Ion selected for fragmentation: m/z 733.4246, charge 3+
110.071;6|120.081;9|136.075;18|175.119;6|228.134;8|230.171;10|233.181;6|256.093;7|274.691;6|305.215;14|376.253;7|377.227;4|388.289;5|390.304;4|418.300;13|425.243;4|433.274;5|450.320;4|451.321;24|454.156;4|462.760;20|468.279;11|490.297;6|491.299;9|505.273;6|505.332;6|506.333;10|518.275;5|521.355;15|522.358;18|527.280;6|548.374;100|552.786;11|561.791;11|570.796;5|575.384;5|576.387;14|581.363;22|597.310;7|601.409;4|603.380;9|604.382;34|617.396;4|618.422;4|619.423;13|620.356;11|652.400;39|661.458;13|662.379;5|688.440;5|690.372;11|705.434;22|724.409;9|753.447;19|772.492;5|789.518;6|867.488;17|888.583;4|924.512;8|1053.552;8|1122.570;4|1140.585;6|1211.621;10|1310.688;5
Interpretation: (+304.21)-YIATNGESAVVQLPK(+304.21), 99%
Calculated monoisotopic mass: 2197.2604 Da
Mass error: -3.8 ppm
Protein match: Eukaryotic translation initiation factor 2A (EIF2A, Q9BY44)
Measured neutral mass: 2197.252 Da
Fragment matches:
548.374 y2
652.400 b3
451.321 y1
581.363 b2
753.447 b4
136.075 imm Y
867.488 b5
305.215 whole tag
661.458 y3
468.279 b1
1211.621 b9
924.512 b6
1053.552 b7
228.134 internal VQ
274.691 y2(2+)
1140.585 b8
789.518 y4
772.492 y4-NH3
1310.688 b10
888.583 y5
1122.570 b8-H2O

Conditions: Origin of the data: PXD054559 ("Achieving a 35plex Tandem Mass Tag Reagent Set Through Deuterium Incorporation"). Organism(s): Homo sapiens. Sample conditions: material: cells. The proteins were cleaved with trypsin. Fragmentation = HCD.